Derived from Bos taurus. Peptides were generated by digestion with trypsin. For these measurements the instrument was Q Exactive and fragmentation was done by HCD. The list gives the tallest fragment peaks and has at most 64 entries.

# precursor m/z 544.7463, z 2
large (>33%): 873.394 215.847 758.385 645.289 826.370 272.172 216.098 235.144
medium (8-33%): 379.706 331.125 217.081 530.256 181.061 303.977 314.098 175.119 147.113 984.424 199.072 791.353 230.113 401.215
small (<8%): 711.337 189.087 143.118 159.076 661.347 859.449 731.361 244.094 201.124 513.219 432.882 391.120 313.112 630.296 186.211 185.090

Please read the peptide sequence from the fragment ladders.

Precursor: m/z 544.7463; charge: 2+; neutral mass: 1087.478 Da.

y ladder (C-terminus first), start = water + proton (19.018):
y1 175.119: +156.101 = R
y2 272.172: +97.053 = P
y3 401.215: +129.043 = E
y4 530.256: +129.041 = E
y5 645.289: +115.033 = D
y7 873.394: +228.105 = maybe D + L/I, or E + V, or M + P, or N + N; order not shown
Step from the final y ion to the whole peptide (MH+): 215.09 = maybe N + T, or Q + S; order not shown

b ladder from the N-terminus, baseline proton = 1.007:
b2 216.098: +215.091 = maybe N + T, or Q + S; order not shown
b3 331.125: +115.027 = D

The complement of y 645.289 lies 113.08 from b 331.125: L/I

These steps get as far as (215.091 Da)DLDEEPR, leaving the gaps open. Leu and Ile weigh the same, so both are written L.

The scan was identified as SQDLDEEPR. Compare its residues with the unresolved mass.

- SQ: calculated 215.091, observed 215.091
Its calculated mass is 1087.478 Da, and the precursor gives 1087.478.

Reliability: 99%
Ion assignments:
  873.394 y7
  645.289 y5
  272.172 y2
  216.098 b2
  331.125 b3
  530.256 y4
  314.098 b3-NH3
  175.119 y1
  984.424 y8-NH3
  199.072 b2-NH3
  401.215 y3
  244.094 int. QD
  313.112 b3-H2O